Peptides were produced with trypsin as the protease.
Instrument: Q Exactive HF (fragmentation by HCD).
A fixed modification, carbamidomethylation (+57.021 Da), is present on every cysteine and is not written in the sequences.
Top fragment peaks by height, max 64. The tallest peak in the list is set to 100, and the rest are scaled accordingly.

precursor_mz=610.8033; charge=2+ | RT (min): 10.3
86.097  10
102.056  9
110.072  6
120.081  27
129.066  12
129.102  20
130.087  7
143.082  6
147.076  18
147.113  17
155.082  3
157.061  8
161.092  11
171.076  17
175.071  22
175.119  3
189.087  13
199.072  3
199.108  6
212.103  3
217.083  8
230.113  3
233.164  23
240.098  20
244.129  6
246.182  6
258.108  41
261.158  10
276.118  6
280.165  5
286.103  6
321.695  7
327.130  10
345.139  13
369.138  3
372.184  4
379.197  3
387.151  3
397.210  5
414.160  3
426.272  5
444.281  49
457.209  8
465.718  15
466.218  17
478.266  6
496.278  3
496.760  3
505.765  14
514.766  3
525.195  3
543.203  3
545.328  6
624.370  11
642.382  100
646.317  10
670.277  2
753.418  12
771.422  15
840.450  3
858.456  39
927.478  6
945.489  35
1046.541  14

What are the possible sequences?
SSTSSEPTPTVK - secure, 99%

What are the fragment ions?
| m/z | ion |
|---|---|
| 102.06 | imm E |
| 129.10 | y1-18 |
| 130.09 | y1-17 |
| 147.08 | a2 |
| 147.11 | y1 |
| 157.06 | b2-18 |
| 161.09 | int(ST-28) |
| 171.08 | int(ST-18) |
| 175.07 | b2 |
| 189.09 | int(ST) |
| 199.07 | int(SE-18) |
| 199.11 | int(PT) |
| 217.08 | int(SE) |
| 246.18 | y2 |
| 258.11 | b3-18 |
| 276.12 | b3 |
| 321.70 | y6^2 |
| 345.14 | b4-18 |
| 397.21 | int(PTPT) |
| 426.27 | y4-18 |
| 444.28 | y4 |
| 496.28 | int(PTPTV) |
| 514.77 | y10-18^2 |
| 545.33 | y5 |
| 624.37 | y6-18 |
| 642.38 | y6 |
| 753.42 | y7-18 |
| 771.42 | y7 |
| 840.45 | y8-18 |
| 858.46 | y8 |
| 927.48 | y9-18 |
| 945.49 | y9 |
| 1046.54 | y10 |

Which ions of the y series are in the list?
y1, y2, y4, y5, y6, y7, y8, y9 and y10.

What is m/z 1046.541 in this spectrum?
The ion observed at m/z 1046.541 is y10. It represents the last 10 residues (TSSEPTPTVK), charge 1+.